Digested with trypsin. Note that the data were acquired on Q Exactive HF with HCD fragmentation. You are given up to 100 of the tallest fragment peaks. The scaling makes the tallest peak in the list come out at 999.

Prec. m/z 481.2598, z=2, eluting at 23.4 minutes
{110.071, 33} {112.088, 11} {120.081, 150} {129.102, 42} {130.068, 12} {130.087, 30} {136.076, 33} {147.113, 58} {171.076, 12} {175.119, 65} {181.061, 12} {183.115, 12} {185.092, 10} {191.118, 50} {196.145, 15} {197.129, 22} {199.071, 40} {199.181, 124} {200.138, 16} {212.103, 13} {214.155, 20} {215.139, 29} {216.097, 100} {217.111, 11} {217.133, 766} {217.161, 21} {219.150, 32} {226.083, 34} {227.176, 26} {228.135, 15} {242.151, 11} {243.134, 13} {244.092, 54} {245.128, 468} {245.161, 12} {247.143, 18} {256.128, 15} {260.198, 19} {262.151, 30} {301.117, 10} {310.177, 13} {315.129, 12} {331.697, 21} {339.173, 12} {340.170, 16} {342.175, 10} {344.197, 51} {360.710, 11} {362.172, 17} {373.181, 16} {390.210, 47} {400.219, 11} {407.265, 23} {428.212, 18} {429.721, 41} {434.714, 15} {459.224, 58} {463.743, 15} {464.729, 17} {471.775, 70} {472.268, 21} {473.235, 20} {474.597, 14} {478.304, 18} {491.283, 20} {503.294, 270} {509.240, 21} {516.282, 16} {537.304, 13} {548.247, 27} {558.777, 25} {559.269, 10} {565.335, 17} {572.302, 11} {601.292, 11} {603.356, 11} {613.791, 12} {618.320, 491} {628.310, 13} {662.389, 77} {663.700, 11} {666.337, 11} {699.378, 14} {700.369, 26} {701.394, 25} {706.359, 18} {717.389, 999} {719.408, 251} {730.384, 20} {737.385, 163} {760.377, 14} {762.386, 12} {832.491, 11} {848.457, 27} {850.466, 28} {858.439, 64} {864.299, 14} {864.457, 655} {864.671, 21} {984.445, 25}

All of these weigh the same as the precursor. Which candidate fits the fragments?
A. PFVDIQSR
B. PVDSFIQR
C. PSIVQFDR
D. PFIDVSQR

Option A. Matches (b and y ions) = 12 for A, 3 for B, 3 for C and 7 for D.

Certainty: 99%
Labelled peaks:
mz,ion
175.119,y1
262.151,y2
390.210,y3
503.294,y4
618.320,y5
717.389,y6
864.457,y7
245.128,b2
344.197,b3
459.224,b4
572.302,b5
700.369,b6
373.181,y3-17
601.292,y5-17
699.378,y6-18
217.133,a2
214.155,internal IQ-28
216.097,internal QS
219.150,internal FV-28
242.151,internal IQ
247.143,internal FV
362.172,internal FVD
112.088,immonium R-17
120.081,immonium F